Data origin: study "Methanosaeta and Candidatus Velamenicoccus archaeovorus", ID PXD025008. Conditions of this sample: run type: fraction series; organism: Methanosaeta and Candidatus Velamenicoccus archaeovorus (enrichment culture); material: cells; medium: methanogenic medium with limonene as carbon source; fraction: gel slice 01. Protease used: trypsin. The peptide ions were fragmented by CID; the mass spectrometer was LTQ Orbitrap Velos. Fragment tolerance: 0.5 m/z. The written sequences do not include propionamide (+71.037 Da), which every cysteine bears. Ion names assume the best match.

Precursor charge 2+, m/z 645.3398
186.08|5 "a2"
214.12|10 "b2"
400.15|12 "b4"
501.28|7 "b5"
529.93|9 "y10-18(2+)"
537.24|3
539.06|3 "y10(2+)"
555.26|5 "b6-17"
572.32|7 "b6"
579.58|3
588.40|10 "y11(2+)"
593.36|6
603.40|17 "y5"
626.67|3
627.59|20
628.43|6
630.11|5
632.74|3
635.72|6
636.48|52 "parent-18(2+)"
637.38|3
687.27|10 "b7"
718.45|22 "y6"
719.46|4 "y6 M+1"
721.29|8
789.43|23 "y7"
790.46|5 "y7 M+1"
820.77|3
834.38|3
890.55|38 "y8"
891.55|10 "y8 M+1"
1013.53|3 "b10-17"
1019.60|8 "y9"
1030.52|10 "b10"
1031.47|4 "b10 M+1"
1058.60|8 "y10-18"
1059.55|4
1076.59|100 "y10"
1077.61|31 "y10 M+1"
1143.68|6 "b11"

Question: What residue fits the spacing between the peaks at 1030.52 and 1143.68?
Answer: Here the gap is 113.16, a match for leucine or isoleucine (L/I) with its residue mass of 113.08.

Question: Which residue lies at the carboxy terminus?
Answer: K, that is, lysine.

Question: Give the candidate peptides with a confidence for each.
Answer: {"NVGETADPFVIK": "99%"}

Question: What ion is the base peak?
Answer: The peak at m/z 1076.59 is the ion y10, which here means the last 10 residues (GETADPFVIK), charge 1+.

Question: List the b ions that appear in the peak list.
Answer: b2, b4, b5, b6, b7, b10 and b11.